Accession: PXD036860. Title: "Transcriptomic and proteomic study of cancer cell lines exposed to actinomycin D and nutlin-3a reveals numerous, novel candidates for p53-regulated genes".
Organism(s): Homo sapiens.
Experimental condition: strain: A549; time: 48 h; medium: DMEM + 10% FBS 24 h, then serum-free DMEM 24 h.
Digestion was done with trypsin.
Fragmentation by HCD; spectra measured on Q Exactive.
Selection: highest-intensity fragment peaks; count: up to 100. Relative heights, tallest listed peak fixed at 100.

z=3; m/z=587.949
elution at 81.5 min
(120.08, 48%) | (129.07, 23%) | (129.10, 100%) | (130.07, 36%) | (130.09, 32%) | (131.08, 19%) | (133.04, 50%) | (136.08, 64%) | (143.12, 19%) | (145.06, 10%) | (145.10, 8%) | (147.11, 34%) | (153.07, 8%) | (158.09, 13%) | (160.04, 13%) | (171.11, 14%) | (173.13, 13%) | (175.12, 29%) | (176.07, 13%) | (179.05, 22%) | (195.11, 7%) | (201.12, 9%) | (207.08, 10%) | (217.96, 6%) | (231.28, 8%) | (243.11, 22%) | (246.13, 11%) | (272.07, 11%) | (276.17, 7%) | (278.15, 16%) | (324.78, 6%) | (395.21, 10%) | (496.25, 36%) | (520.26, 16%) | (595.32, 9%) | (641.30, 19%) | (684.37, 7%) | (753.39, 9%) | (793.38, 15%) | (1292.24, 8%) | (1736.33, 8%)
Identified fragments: 129.10 y1-H2O, 136.08 Y immonium, 133.04 C(cam) immonium, 120.08 F immonium, 147.11 y1, 130.09 y1-NH3, 641.30 b5, 520.26 y4, 278.15 y2, 793.38 y6, 276.17 b2
ID: KFSYDLSQC[Carbamidomethyl]INQMK
Reliability: 90%
Modifications: carbamidomethylation on C9 | Formula: C76H120N20O24S2 | Explained intensity: 49% | Bond coverage: 6 of 13 | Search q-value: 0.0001 | Species: Homo sapiens | Measured neutral mass: 1760.825 Da